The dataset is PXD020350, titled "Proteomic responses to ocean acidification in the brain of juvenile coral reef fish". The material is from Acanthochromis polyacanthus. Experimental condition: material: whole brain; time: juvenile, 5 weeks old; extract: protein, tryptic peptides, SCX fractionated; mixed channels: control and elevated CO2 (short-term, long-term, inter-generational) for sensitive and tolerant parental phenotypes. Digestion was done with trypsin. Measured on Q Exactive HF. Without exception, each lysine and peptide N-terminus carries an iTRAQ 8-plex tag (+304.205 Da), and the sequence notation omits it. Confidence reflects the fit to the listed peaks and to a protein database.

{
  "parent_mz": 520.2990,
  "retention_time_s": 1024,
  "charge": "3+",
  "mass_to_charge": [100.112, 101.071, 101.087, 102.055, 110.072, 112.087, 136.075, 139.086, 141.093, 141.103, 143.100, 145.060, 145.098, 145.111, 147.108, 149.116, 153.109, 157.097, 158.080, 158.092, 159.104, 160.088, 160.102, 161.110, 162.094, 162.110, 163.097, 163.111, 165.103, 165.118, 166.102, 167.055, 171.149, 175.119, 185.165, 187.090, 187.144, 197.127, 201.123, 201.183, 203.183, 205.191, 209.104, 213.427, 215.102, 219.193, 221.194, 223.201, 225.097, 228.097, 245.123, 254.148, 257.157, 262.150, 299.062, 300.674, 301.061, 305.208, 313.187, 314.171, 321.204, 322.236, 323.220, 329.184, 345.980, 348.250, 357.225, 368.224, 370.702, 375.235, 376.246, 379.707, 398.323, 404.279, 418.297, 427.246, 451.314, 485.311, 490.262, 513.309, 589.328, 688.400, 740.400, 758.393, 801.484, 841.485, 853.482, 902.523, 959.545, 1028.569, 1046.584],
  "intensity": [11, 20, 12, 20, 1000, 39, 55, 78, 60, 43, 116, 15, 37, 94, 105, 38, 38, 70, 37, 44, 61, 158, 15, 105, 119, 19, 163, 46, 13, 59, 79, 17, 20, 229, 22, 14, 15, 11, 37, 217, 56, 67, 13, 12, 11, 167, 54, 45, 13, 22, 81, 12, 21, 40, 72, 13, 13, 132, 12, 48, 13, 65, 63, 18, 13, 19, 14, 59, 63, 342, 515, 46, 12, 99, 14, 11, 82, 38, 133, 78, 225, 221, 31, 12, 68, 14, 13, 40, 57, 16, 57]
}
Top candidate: AHSGTLVVDISR
Chance of being right: 99%
Alternatives: none
Formula: C60[13C]7H115N20[15N]O21
Monoisotopic mass: 1557.8782 Da
Precursor error: -1.9 ppm
Matched intensity: 54%
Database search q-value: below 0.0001
Precursor neutral mass: 1557.875 Da
Residues the ladder does not order: none
Peaks accounted for:
  175.119 y1
  262.150 y2
  375.235 y3
  490.262 y4
  589.328 y5
  688.400 y6
  801.484 y7
  902.523 y8
  959.545 y9
  1046.584 y10
  376.246 b1
  513.309 b2
  257.157 b2²⁺
  300.674 b3²⁺
  329.184 b4²⁺
  379.707 b5²⁺
  158.092 y1-NH3
  245.123 y2-NH3
  357.225 y3-H2O
  1028.569 y10-H2O
  740.400 b5-H2O
  370.702 b5-H2O²⁺
  853.482 b6-H2O
  427.246 b6-H2O²⁺
  348.250 a1
  485.311 a2
  145.060 internal SG
  201.123 internal IS
  215.102 internal VD
  225.097 internal HS
  314.171 internal VVD
  110.072 immonium H
  112.087 immonium R-NH3